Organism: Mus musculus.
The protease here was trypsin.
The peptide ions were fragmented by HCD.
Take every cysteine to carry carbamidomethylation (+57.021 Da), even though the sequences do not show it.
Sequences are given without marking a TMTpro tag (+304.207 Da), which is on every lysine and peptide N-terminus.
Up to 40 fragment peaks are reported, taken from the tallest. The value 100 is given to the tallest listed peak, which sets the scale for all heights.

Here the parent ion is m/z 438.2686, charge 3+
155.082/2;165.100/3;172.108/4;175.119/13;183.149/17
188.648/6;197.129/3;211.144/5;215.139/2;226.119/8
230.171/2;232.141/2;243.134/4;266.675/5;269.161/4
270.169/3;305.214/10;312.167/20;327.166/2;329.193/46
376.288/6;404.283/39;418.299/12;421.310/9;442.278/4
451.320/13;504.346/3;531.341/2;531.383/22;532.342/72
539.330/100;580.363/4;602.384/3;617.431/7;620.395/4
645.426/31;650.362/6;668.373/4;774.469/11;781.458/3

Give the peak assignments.
175.119: y1 +R, 232.141: y2 +G, 329.193: y3 +P, 165.100: y3++, 442.278: y4 +I, 539.330: y5 +P, 270.169: y5++, 668.373: y6 +E, 781.458: y7 +L, 404.283: b1 +V, 532.342: b2 +Q, 645.426: b3 +L, 774.469: b4 +E, 312.167: y3-NH3, 650.362: y6-H2O, 376.288: a1, 504.346: a2, 617.431: a3, 155.082: internal PG, 183.149: internal PI-CO, 211.144: internal PI, 215.139: internal LE-CO, 243.134: internal LE, 305.214: cleaved tag

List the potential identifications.
* VQLEPIPGR - near certain